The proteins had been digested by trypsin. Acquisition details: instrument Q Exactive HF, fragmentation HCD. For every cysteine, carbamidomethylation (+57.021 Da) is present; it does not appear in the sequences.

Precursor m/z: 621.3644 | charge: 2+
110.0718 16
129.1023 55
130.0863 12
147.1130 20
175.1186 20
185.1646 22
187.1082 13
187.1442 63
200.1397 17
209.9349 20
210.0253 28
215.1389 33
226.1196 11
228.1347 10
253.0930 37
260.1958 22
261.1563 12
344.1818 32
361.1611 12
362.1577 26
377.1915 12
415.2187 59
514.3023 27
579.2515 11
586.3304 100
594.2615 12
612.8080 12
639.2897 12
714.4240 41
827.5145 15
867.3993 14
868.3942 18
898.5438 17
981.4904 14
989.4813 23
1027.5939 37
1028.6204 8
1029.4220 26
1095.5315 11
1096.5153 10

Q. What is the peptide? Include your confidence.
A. TIEAIKPGISGR
Estimated probability: 99%
Next best: nothing close

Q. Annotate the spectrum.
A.
175.1186  y1
586.3304  y6
714.4240  y7
827.5145  y8
898.5438  y9
1027.5939  y10
514.3023  y10^2+
215.1389  b2
344.1818  b3
415.2187  b4
187.1442  a2

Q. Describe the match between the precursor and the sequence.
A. That is an error of +0.3 ppm, since the calculated m/z is 621.3642.

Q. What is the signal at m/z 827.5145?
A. The ion observed at m/z 827.5145 is y8. It represents the last 8 residues (IKPGISGR), charge 1+.

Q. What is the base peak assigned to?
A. The identity of the m/z 586.3304 peak is y6: the last 6 residues (PGISGR), charge 1+.